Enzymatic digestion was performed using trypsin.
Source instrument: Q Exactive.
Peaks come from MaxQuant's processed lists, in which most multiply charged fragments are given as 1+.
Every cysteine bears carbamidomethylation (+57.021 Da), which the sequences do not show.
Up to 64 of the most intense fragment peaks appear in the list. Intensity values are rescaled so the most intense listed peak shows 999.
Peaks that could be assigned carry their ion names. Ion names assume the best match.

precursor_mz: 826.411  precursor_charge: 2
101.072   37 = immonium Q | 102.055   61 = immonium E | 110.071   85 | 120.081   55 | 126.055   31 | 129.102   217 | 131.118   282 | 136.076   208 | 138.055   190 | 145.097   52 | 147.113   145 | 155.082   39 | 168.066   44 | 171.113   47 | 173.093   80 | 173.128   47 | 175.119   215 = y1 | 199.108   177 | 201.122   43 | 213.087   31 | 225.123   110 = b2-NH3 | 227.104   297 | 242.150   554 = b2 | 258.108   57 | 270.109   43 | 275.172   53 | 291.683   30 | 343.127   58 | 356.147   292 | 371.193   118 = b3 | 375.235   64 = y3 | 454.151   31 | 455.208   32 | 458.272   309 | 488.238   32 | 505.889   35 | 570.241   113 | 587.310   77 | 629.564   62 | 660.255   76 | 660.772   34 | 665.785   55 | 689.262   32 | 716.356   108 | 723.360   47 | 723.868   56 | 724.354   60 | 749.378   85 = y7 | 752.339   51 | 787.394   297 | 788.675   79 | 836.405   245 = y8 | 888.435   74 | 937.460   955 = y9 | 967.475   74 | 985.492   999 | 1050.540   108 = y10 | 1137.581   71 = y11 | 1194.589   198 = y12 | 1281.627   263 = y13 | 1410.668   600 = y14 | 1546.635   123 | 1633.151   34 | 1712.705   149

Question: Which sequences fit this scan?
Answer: LQESGSITSSSAESLR [near certain, 99%]

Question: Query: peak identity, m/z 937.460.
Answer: Peak m/z 937.460 -> y9: the last 9 residues (TSSSAESLR), charge 1+.

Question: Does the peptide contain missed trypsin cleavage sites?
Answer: Count: 0.

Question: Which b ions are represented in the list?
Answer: b2 and b3.

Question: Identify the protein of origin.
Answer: Uncharacterized protein (Tb10.70.3610, Q38BM4), residues 424 to 439.